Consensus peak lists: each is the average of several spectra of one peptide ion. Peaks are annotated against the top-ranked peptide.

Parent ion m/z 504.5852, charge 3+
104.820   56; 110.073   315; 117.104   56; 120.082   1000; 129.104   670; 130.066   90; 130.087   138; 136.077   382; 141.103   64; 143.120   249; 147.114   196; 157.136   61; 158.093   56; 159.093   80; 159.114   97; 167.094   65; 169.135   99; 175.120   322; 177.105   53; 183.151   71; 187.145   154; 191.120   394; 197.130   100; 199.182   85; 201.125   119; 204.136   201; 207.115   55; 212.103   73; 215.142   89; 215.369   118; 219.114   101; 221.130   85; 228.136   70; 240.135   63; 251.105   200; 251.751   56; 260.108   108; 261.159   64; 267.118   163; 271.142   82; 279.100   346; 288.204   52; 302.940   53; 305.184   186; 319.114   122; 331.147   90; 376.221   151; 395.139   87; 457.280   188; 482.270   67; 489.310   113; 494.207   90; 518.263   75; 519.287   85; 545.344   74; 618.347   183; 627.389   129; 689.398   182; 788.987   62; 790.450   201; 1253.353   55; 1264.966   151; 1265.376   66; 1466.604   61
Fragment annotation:
y(1) +K: 147.114
y(2) +G: 204.136
y(3) +T: 305.184
y(4) +A: 376.221
y(5) +L: 489.310
y(6) +E: 618.347
b(2) +VC(cam): 260.108
b(3) +A: 331.147
b(4) +Y: 494.207
y(1)-18: 129.104
y(1)-17: 130.087
imm(Y): 136.077
Peptide: VC(cam)AYVDSVELATGK - 99%
Mods: carbamidomethylation on C2
Formula: C65H106N16O23S
Share of listed intensity explained: 27%
Cleavages seen: 9 of 13
Protein match: UDP-N-acetylenolpyruvoylglucosamine reductase (murB, P08373)
Residues: 132-145
Order taken from the database: V1-C2, V5-V8

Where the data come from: The sample was taken from Escherichia coli. Fragmentation: HCD.